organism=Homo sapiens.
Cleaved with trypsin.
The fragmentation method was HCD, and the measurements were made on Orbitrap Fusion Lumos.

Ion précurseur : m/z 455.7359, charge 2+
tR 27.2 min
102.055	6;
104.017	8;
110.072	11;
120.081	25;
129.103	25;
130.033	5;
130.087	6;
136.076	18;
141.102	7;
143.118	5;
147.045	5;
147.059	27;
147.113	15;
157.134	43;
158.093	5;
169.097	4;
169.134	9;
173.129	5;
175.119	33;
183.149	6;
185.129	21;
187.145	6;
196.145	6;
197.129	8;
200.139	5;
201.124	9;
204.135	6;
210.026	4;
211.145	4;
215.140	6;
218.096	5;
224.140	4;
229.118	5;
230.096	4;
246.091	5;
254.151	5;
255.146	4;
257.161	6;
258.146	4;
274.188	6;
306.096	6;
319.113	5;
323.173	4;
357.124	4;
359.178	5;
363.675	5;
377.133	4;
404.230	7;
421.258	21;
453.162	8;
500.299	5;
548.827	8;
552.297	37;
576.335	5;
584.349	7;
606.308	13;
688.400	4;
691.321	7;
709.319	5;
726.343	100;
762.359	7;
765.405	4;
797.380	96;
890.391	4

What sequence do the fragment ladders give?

The precursor at m/z 455.7359, charge 2+, has a neutral mass of 909.457 Da.

y series, read from the C-terminus, starting from water plus a proton (19.018):
y1 175.119: +156.101 = R
y2 274.188: +99.069 = V
y3 421.258: +147.070 = F
y4 552.297: +131.039 = M
y ion 726.343: +174.046 = a mass that would fit S + S
y ion 797.380: +71.037 = A
Last y -> MH+ (whole peptide): 113.08 = L/I

From the N-terminus, the b series, with one proton (1.007) as its origin:
b2 185.129: +184.122 = a gap that fits A + L/I (order open)
b ion 359.178: +174.049 = a mass that would fit S + S

Reading, N- to C-terminus: LA<174.049>MFVR (unresolved stretches are given as masses). Read L as L or I.

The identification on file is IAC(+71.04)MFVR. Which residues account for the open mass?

C(+71.04) weighs 174.046, for the gap of 174.049.
Calculated mass 909.456 Da; observed 909.457 Da.

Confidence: 90%
Peak labels: 120.081 [immonium F] | 157.134 [a2] | 158.093 [y1-NH3] | 175.119 [y1] | 185.129 [b2] | 218.096 [internal-AC(+71.04)-CO] | 246.091 [internal-AC(+71.04)] | 257.161 [y2-NH3] | 274.188 [y2] | 306.096 [internal-C(+71.04)M] | 359.178 [b3] | 363.675 [y5++] | 377.133 [internal-AC(+71.04)M] | 404.230 [y3-NH3] | 421.258 [y3] | 453.162 [internal-C(+71.04)MF] | 552.297 [y4] | 709.319 [y5-NH3] | 726.343 [y5] | 797.380 [y6]